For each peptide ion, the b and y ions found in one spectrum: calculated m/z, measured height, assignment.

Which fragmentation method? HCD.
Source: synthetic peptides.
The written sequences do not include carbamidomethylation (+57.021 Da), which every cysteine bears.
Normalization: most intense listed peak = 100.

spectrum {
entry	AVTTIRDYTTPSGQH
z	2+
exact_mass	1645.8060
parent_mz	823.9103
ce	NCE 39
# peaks
156.077[100] y1; 171.113[12] b2; 272.160[3] b3; 284.135[1] y2; 341.157[7] y3
373.208[3] b4; 428.189[4] y4; 486.292[1] b5; 525.242[12] y5; 626.289[1] y6
642.393[4] b6; 757.420[8] b7; 920.484[2] b8; 1021.531[3] b9; 1122.579[6] b10
1306.664[1] b12; 1363.685[3] b13; 1491.744[3] b14
}

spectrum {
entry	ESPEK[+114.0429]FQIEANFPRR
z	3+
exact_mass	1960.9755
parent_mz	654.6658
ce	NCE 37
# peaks
175.119[39] y1; 214.640[5] y3 2+; 217.082[7] b2; 345.196[5] y5 2+; 380.714[31] y6 2+
428.273[12] y3; 445.236[11] y7 2+; 501.778[19] y8 2+; 565.807[37] y9 2+; 575.341[5] y4
639.341[100] y10 2+; 689.384[7] y5; 760.421[76] y6; 824.931[52] y12 2+; 873.458[45] y13 2+
889.464[13] y7; 1002.548[7] y8
}

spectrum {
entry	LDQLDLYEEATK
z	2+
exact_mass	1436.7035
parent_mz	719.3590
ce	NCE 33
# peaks
229.118[44] b2; 319.198[26] y3; 357.177[100] b3; 448.240[20] y4; 577.283[34] y5
585.288[13] b5; 740.346[35] y6; 853.430[24] y7; 968.457[65] y8; 1081.541[34] y9
1324.627[14] y11
}

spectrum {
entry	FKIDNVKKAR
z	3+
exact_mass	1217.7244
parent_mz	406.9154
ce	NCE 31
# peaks
175.119[9] y1; 246.156[7] y2; 251.677[3] y4 2+; 276.171[8] b2; 301.211[3] y5 2+
358.232[24] y6 2+; 374.251[23] y3; 389.255[2] b3; 415.746[37] y7 2+; 472.288[100] y8 2+
502.346[24] y4; 536.335[45] y9 2+; 601.414[5] y5; 618.325[2] b5; 715.457[7] y6
830.484[10] y7; 943.568[2] y8
}

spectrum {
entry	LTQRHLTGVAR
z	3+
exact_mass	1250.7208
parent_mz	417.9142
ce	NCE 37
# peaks
175.119[57] y1; 215.139[6] b2; 246.156[16] y2; 252.150[1] y5 2+; 318.682[10] b5 2+
345.224[6] y3; 375.224[2] b6 2+; 377.222[8] y7 2+; 402.246[57] y4; 425.748[1] b7 2+
454.259[2] b8 2+; 455.272[13] y8 2+; 499.299[34] b4; 503.294[100] y5; 519.302[34] y9 2+
569.826[84] y10 2+; 616.378[32] y6; 636.358[33] b5; 753.437[28] y7; 850.489[1] b7
}

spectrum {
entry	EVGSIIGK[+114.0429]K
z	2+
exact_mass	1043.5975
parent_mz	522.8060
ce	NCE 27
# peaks
147.113[10] y1; 229.118[23] b2; 286.140[4] b3; 336.724[2] y5 2+; 373.172[6] b4
380.240[3] y6 2+; 389.251[11] y2; 408.751[10] y7 2+; 446.272[100] y3; 486.256[5] b5
559.356[100] y4; 672.440[31] y5; 759.472[12] y6; 816.494[98] y7; 898.499[3] b8
}

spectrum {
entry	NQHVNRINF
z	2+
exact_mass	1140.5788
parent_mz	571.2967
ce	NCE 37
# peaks
166.086[33] y1; 243.109[15] b2; 280.129[7] y2; 375.194[13] b6 2+; 380.168[26] b3
431.736[7] b7 2+; 450.246[33] y7 2+; 479.236[8] b4; 549.314[9] y4; 663.357[72] y5
762.426[100] y6; 899.485[80] y7
}

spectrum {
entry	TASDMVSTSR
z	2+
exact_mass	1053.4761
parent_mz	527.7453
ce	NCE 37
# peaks
173.092[62] b2; 175.119[11] y1; 260.124[5] b3; 262.151[5] y2; 363.199[8] y3
375.151[7] b4; 450.231[64] y4; 506.192[2] b5; 549.299[51] y5; 680.340[53] y6
795.367[29] y7; 882.399[100] y8; 953.436[9] y9
}

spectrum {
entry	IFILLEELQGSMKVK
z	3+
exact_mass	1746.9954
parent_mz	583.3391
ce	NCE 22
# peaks
261.160[29] b2; 374.244[6] b3; 487.328[3] b4; 574.803[6] y10 2+; 631.345[14] y11 2+
649.370[2] y6; 687.887[30] y12 2+; 744.429[100] y13 2+; 777.429[1] y7; 817.963[29] y14 2+
}

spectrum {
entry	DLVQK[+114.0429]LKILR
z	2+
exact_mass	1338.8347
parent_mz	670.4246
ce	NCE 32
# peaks
175.119[82] y1; 229.118[81] b2; 288.203[41] y2; 401.287[29] y3; 506.835[23] y7 2+
529.382[41] y4; 556.369[100] y8 2+; 612.911[25] y9 2+; 642.466[80] y5; 884.604[59] y6
1012.663[76] y7
}

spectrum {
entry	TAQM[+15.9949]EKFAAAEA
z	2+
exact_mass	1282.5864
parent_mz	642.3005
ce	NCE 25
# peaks
173.092[29] b2; 219.098[42] y2; 290.135[32] y3; 301.151[19] b3; 497.737[58] b9 2+
533.255[91] b10 2+; 556.258[67] y10 2+; 577.229[38] b5; 597.777[100] b11 2+; 836.415[19] y8
923.429[35] b8; 983.450[32] y9; 994.466[64] b9; 1065.503[94] b10
}

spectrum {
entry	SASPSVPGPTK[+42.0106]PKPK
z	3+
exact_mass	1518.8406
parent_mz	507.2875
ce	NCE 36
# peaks
147.113[6] y1; 159.076[54] b2; 235.160[4] y4 2+; 244.166[40] y2; 246.108[13] b3
372.261[3] y3; 419.263[29] y7 2+; 447.774[17] y8 2+; 469.313[38] y4; 496.300[100] y9 2+
545.835[4] y10 2+; 637.877[3] y12 2+; 639.419[10] y5; 740.466[10] y6; 837.519[16] y7
894.541[25] y8; 991.594[79] y9; 1090.662[2] y10; 1177.694[3] y11
}